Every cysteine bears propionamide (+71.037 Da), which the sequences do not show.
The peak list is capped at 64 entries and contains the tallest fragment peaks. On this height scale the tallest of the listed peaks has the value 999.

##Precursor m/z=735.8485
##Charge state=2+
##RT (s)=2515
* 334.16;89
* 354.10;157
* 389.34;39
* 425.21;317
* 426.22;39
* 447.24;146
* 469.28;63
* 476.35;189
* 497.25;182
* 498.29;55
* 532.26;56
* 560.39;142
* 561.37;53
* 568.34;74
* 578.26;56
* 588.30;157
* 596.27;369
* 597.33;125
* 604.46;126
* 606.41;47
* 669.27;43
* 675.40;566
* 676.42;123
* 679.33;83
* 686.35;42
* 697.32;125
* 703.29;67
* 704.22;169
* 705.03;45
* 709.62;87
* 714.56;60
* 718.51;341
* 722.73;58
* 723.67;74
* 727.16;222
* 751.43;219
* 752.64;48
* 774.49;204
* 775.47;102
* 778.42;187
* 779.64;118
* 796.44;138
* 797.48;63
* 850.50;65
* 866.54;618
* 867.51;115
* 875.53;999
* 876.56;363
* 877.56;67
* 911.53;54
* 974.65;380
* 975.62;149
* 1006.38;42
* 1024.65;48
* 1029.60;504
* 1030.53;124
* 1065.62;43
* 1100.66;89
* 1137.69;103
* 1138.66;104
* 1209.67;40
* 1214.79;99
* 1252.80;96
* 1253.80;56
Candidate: M[Oxidation]ADYVTVDLNASR
Match confidence: 0.99
Modified residues: oxidation on M1; Chemical formula: C61H99N17O23S; Calculated monoisotopic mass: 1469.6820 Da; Precursor error: +0.3 ppm; Backbone bonds with an ion: 10 of 12; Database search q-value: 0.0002; Measured neutral mass: 1469.682 Da
Annotation: 334.16 [b3], 447.24 [y4], 469.28 [a4], 497.25 [b4], 498.29 [b4 iso1], 560.39 [y5], 561.37 [y5 iso1], 568.34 [a5], 578.26 [b5-H2O], 596.27 [b5], 597.33 [b5 iso1], 669.27 [a6], 675.40 [y6], 676.42 [y6 iso1], 679.33 [b6-H2O], 697.32 [b6], 727.16 [parent-H2O 2+], 774.49 [y7], 775.47 [y7 iso1], 778.42 [b7-H2O], 796.44 [b7], 797.48 [b7 iso1], 875.53 [y8], 876.56 [y8 iso1], 911.53 [b8], 974.65 [y9], 975.62 [y9 iso1], 1024.65 [b9], 1137.69 [y10], 1138.66 [b10], 1209.67 [b11], 1252.80 [y11], 1253.80 [y11 iso1]

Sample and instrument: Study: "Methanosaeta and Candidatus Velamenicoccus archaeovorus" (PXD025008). Differential ultracentrifugation (10 000 S and 100 S), protein extraction, SDS-PAGE with 10 slices per lane, in-gel trypsin digestion, C18 ZipTip cleanup, Easy-nLC II nano-HPLC with LTQ Orbitrap Velos MS/MS. Sample conditions: run type: fraction series; organism: Methanosaeta and Candidatus Velamenicoccus archaeovorus (enrichment culture); material: cells; medium: methanogenic medium with limonene as carbon source; extract: 10 000 S pellet (10kS cells); fraction: gel slice 04. Proteolytic enzyme: trypsin. The peptide ions were fragmented by CID; the mass spectrometer was LTQ Orbitrap Velos. Fragments were measured at unit resolution, so match them within 0.5 m/z.